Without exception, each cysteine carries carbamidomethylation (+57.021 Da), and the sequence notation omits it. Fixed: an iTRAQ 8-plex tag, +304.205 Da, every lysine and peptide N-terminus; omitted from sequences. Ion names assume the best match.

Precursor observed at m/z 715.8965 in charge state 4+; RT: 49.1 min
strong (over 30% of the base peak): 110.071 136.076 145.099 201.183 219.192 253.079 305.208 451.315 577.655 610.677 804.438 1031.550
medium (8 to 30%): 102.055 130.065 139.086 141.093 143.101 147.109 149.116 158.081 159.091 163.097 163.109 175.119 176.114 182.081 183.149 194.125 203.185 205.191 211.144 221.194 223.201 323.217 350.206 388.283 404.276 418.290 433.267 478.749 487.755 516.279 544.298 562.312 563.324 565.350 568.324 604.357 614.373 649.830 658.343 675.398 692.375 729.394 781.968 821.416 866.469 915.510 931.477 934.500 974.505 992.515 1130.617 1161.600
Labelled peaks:
175.119 → y_1 +R
563.324 → y_4 +LFQ
692.375 → y_5 +E
821.416 → y_6 +E
934.500 → y_7 +I
1031.550 → y_8 +P
516.279 → y_8^2
1130.617 → y_9 +V
781.968 → y_10^2 +K
729.394 → y_15^3
433.267 → b_1 +Q
562.312 → b_2 +E
675.398 → b_3 +L
804.438 → b_4 +E
1161.600 → b_7 +LDE
649.830 → b_8^2 +H
577.655 → b_9^3 +K
915.510 → b_10^2 +V
610.677 → b_10^3
544.298 → b_2-18
183.149 → int(PI-28)
211.144 → int(PI)
102.055 → imm E
110.071 → imm H
Shortlist:
* QELELDEHKVPIEELFQR (confidence 0.99)
PTMs: only the fixed ones
Formula: C114[13C]14H206N32[15N]2O39
Theoretical neutral mass: 2859.5592 Da
Mass error: -0.8 ppm
Explained intensity: 44%
Backbone bonds with an ion: 13 of 17
Observed mass: 2859.557 Da
Order taken from the database: L5-E7, L15-Q17

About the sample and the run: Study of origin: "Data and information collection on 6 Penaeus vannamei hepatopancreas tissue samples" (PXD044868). Biological source: Penaeus vannamei. Sample conditions: material: hepatopancreas; treatment: white spot syndrome virus infection; time: 12 h post infection. Peptides were generated by digestion with trypsin. Instrument used: Q Exactive HF.